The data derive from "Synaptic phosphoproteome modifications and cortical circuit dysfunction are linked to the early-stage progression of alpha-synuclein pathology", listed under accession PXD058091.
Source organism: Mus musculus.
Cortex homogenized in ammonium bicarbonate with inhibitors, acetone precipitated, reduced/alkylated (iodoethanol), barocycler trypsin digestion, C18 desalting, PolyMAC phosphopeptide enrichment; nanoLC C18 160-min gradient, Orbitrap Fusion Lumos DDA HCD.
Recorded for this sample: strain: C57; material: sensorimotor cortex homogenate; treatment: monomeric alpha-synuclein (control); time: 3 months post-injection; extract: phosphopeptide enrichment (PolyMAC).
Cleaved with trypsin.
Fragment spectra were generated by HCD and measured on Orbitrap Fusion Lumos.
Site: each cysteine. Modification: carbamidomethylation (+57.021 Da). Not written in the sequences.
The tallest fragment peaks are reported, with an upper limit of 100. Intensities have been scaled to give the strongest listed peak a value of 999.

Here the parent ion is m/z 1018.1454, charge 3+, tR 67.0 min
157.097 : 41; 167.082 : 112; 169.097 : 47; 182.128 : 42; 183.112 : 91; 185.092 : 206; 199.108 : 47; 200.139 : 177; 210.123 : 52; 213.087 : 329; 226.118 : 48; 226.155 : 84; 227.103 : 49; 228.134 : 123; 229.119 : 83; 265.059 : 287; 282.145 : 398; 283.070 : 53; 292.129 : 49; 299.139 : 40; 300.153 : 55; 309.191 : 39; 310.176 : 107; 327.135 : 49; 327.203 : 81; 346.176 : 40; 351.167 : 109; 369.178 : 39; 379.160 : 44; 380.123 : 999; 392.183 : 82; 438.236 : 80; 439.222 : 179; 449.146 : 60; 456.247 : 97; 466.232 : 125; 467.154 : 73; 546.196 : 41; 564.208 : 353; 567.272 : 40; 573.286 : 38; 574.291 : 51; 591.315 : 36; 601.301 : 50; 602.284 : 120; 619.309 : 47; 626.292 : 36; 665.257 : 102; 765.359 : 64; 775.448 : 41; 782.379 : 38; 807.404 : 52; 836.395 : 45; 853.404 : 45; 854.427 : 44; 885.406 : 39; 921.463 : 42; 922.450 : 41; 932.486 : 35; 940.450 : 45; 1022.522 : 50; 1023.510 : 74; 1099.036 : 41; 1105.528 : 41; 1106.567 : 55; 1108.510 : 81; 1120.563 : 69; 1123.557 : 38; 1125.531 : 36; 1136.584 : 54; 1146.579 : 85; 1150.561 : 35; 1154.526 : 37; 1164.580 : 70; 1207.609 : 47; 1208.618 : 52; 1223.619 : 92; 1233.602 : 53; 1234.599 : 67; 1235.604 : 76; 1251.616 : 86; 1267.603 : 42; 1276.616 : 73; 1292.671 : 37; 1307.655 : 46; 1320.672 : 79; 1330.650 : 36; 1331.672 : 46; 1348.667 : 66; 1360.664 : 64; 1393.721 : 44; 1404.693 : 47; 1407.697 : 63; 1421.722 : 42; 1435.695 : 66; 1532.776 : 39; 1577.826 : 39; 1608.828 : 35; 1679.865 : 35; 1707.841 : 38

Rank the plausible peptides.
  QVVEYYASQGISPGAPRPSTPAMTPSPS[Phospho]P (99%)

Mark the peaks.
169.097 internal-AP
185.092 y(2)-H3PO4
199.108 internal-TP
200.139 a(2)
210.123 b(2)-H2O
226.118 internal-PGA
228.134 b(2)
229.119 internal-VE
265.059 y(2)-H2O
282.145 y(3)-H3PO4
283.070 y(2)
299.139 internal-YY-CO
309.191 b(3)-H2O
310.176 b(3)-NH3
327.135 internal-YY
327.203 b(3)
369.178 y(4)-H3PO4
380.123 y(3)
392.183 internal-VEY
438.236 b(4)-H2O
439.222 b(4)-NH3
449.146 y(4)-H2O
456.247 b(4)
466.232 y(5)-H3PO4
467.154 y(4)
546.196 y(5)-H2O
564.208 y(5)
567.272 y(6)-H3PO4
591.315 a(5)
601.301 b(5)-H2O
602.284 b(5)-NH3
619.309 b(5)
665.257 y(6)
782.379 b(6)
836.395 b(7)-NH3
853.404 b(7)
940.450 b(8)
1108.510 b(10)-NH3
1120.563 b(22)-NH3++
1125.531 b(10)
1307.655 y(13)-H3PO4
1404.693 b(13)-H2O
1532.776 y(16)-H3PO4

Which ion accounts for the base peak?
Ion y(3) is the peak at m/z 380.123: the last 3 residues (PSP), charge 1+.

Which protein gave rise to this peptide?
Copine-6 (Cpne6, Q9Z140), residues 529 to 557.